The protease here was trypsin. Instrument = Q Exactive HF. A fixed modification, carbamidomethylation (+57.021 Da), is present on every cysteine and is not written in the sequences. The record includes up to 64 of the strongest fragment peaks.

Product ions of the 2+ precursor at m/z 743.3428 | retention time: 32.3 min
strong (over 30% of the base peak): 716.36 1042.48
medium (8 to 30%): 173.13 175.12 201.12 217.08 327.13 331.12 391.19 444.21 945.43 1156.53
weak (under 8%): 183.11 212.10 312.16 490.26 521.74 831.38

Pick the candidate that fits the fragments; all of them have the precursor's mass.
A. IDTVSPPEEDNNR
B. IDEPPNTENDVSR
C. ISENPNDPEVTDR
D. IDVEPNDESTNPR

C - ISENPNDPEVTDR.

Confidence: 99%
Peak identities: {"a2+": 173.13, "y1+": 175.12, "b2-H2O+": 183.11, "b2+": 201.12, "internal NP": 212.10, "internal SE": 217.08, "b3-H2O+": 312.16, "internal SEN": 331.12, "y3+": 391.19, "b4+": 444.21, "y4+": 490.26, "y9++": 521.74, "y6+": 716.36, "y7+": 831.38, "y8+": 945.43, "y9+": 1042.48, "y10+": 1156.53}